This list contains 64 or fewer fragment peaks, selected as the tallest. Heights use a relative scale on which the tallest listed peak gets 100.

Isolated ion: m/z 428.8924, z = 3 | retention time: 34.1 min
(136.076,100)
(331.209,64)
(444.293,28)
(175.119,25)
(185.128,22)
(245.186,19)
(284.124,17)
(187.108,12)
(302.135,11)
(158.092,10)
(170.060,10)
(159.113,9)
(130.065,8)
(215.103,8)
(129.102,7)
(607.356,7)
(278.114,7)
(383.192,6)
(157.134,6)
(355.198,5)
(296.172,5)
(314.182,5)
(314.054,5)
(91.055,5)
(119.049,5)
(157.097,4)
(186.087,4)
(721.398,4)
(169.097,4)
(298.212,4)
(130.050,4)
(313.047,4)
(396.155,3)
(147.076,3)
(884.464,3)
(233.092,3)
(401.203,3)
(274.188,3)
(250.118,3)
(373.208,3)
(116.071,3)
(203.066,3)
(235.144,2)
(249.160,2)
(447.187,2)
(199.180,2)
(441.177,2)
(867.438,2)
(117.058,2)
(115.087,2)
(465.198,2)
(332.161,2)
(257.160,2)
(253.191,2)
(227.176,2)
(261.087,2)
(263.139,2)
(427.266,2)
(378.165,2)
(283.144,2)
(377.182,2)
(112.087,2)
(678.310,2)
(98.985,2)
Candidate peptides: {"VDSVYNYLGVR": "99%"}
Elemental formula: C58H89N15O18
Share of listed intensity explained: 70%
Bond coverage: 9 of 10
Protein: Pyruvate flavodoxin/ferredoxin oxidoreductase domain protein (Cthe_2392, A3DI15)
Residues: 383-393
Neutral mass: 1283.655 Da
Residues the ladder does not order: V1-D2
Annotated peaks:
- 136.076: Y immonium
- 331.209: y3
- 444.293: y4
- 175.119: y1
- 284.124: b3-H2O
- 187.108: a2
- 302.135: b3
- 158.092: y1-NH3
- 215.103: b2
- 129.102: internal GV-CO
- 607.356: y5
- 278.114: internal YN
- 383.192: b4-H2O
- 314.182: y3-NH3
- 157.097: internal GV
- 721.398: y6
- 884.464: y7
- 401.203: b4
- 274.188: y2
- 250.118: internal YN-CO
- 373.208: a4
- 203.066: internal DS
- 235.144: internal VY-CO
- 441.177: internal YNY
- 867.438: y7-NH3
- 465.198: internal DSVY
- 257.160: y2-NH3
- 263.139: internal VY
- 427.266: y4-NH3
- 377.182: internal VYN
- 112.087: R-NH3 immonium
- 678.310: b6

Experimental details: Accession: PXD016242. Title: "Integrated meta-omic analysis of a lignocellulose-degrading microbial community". Sample conditions: organism: SEM1b microbial consortium (Ruminiclostridium thermocellum, Coprothermobacter proteolyticus, Methanothermobacter thermautotrophicus and others); material: cells from culture; medium: spruce cellulose medium; time: 38 h. The enzyme used for digestion was trypsin. Instrument = Q Exactive; fragmentation = HCD.